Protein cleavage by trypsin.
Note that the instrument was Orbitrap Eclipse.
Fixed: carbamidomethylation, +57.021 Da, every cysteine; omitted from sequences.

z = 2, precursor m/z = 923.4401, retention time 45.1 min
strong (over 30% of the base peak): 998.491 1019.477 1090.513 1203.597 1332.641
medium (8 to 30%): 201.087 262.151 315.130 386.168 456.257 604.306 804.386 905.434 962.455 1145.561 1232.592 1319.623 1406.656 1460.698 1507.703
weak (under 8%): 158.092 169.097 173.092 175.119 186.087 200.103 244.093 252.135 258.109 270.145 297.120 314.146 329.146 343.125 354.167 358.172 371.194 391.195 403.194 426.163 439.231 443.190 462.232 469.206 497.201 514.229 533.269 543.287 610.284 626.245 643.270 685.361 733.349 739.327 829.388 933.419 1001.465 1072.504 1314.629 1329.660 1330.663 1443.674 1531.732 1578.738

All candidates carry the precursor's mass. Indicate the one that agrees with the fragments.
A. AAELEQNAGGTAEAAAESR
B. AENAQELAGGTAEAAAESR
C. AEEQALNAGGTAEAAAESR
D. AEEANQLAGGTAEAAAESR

B, sequence AENAQELAGGTAEAAAESR.

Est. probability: 90%
Identified fragments:
m/z 158.09: y1-17
m/z 173.09: a2
m/z 175.12: y1
m/z 186.09: internal-NA
m/z 200.10: internal-AQ
m/z 201.09: b2
m/z 244.09: internal-EN
m/z 258.11: internal-QE
m/z 262.15: y2
m/z 297.12: b3-18
m/z 314.15: internal-NAQ
m/z 315.13: b3
m/z 329.15: internal-AQE
m/z 358.17: a4
m/z 371.19: internal-QEL
m/z 386.17: b4
m/z 391.20: y3
m/z 443.19: internal-ENAQ
m/z 462.23: y4
m/z 497.20: b5-17
m/z 514.23: b5
m/z 533.27: y5
m/z 604.31: y6
m/z 626.25: b6-17
m/z 643.27: b6
m/z 733.35: y7
m/z 739.33: b7-17
m/z 804.39: y8
m/z 905.43: y9
m/z 962.46: y10
m/z 1001.47: y11-18
m/z 1019.48: y11
m/z 1072.50: y12-18
m/z 1090.51: y12
m/z 1203.60: y13
m/z 1314.63: y14-18
m/z 1332.64: y14
m/z 1443.67: y15-17
m/z 1460.70: y15
m/z 1531.73: y16